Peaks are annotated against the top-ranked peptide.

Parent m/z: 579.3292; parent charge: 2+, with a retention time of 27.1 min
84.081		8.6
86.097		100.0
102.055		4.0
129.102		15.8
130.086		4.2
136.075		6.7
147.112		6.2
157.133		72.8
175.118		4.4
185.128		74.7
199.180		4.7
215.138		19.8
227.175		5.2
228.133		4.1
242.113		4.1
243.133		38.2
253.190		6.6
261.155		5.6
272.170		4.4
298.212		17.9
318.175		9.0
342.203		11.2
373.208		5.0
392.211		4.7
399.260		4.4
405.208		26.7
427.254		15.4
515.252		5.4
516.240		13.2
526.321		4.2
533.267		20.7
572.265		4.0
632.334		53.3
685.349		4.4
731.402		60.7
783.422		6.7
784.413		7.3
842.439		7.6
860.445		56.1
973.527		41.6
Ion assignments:
imm(L/I): 86.097
b2: 185.128
a2: 157.133
y7: 731.402
y8: 860.445
y6: 632.334
y9: 973.527
internal LE: 243.133
y4: 405.208
y5: 533.267
internal LE-CO: 215.138
b3: 298.212
y1-H2O: 129.102
b4: 427.254
y5-NH3: 516.240
internal LEV: 342.203
y3: 318.175
imm(K-NH3): 84.081
y8-H2O: 842.439
y1: 147.112
y2: 261.155
y5-H2O: 515.252
internal LL: 227.175
internal LL-CO: 199.180
a4: 399.260
b5: 526.321
y1-NH3: 130.086
internal VQ: 228.133
imm(E): 102.055
Sequences that fit: {"ALLEVVQSGNK": 0.99}
Modifications: none; Molecular formula: C50H88N14O17; Monoisotopic mass: 1156.6452 Da; Precursor mass error: -1.2 ppm

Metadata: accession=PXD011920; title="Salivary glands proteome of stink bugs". Digestion of the proteins employed trypsin. Instrument for these spectra: Q Exactive Plus.